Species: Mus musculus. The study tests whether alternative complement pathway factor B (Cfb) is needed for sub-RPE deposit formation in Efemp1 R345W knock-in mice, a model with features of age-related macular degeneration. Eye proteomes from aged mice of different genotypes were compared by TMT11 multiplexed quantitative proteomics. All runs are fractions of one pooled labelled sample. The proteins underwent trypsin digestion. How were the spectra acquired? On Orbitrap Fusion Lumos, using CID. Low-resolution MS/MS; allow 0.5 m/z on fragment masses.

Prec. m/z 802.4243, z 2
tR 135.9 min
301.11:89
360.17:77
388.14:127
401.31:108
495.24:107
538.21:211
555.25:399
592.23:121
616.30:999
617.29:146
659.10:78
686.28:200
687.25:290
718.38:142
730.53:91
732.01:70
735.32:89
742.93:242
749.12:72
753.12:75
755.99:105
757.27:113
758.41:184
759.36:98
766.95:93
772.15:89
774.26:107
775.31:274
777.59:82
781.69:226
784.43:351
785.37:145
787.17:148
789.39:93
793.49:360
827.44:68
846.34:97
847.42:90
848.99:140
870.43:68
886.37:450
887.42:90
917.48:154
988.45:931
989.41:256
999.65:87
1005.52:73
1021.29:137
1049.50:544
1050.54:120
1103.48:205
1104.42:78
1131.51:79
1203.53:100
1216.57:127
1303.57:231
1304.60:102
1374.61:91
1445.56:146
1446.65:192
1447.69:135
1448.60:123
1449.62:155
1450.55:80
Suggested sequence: (+229.16)-ASLDAAQYPPWR
Conf.: 0.99
PTMs: a TMT 6/10/11-plex tag on the N-terminus
Calculated mass: 1602.8357 Da
Error: -1.0 ppm
Cleavages seen: 8 of 11
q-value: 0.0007
From protein: Rod outer segment membrane protein 1 (Rom1, P32958)
Location: 86-97
Neutral mass: 1602.834 Da
Order taken from the database: P9-R12
What each peak is: 301.11 -> b(1) | 360.17 -> a(2) | 388.14 -> b(2) | 538.21 -> y(4)-NH3 | 555.25 -> y(4) | 616.30 -> b(4) | 617.29 -> b(4) M+1 | 687.25 -> b(5) | 718.38 -> y(5) | 758.41 -> b(6) | 759.36 -> b(6) M+1 | 793.49 -> parent-H2O++ | 846.34 -> y(6) | 886.37 -> b(7) | 887.42 -> b(7) M+1 | 917.48 -> y(7) | 988.45 -> y(8) | 989.41 -> y(8) M+1 | 1049.50 -> b(8) | 1050.54 -> b(8) M+1 | 1103.48 -> y(9) | 1104.42 -> y(9) M+1 | 1216.57 -> y(10) | 1303.57 -> y(11) | 1304.60 -> y(11) M+1